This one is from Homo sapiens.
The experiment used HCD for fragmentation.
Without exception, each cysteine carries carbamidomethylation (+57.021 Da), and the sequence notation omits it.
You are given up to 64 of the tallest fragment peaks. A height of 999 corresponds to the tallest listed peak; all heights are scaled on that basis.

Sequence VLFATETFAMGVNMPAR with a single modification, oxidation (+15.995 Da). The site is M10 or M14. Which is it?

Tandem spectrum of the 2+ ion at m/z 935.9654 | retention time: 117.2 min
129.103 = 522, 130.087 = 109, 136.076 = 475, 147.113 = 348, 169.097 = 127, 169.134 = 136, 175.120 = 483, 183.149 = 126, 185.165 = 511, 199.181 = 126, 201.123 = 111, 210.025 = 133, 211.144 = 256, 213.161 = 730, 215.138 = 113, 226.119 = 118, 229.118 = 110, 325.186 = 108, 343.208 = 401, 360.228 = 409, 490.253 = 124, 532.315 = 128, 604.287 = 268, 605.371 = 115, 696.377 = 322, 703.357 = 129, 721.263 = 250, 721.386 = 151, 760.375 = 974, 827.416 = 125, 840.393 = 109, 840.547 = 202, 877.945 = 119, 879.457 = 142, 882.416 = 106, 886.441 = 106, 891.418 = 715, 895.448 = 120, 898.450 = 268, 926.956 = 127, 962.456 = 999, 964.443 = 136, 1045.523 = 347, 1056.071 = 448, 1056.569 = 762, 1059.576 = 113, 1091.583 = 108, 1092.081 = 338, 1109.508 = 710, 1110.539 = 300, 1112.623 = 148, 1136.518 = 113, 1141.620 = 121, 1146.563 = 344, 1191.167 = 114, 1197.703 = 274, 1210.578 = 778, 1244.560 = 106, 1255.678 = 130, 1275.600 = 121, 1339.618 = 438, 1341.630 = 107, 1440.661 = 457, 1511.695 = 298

With the modification at M14, the peptide reads VLFATETFAMGVNM[Oxidation]PAR. Evidence: y(5) at 604.287, y(6) at 703.357 and y(7) at 760.375. Fits M14. Does not fit M10.

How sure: high
Ions assigned:
internal-PA 169.097
y(1) 175.120
a(2) 185.165
b(2) 213.161
y(3) 343.208
b(3) 360.228
y(4) 490.253
b(5) 532.315
y(5) 604.287
y(7)-CH4SO 696.377
y(6) 703.357
y(7) 760.375
y(8)-CH4SO 827.416
y(16)++ 886.441
y(8) 891.418
precursor-H2O++ 926.956
y(9) 962.456
y(10)-CH4SO 1045.523
y(10) 1109.508
y(11) 1210.578
y(12) 1339.618
y(13) 1440.661
y(14) 1511.695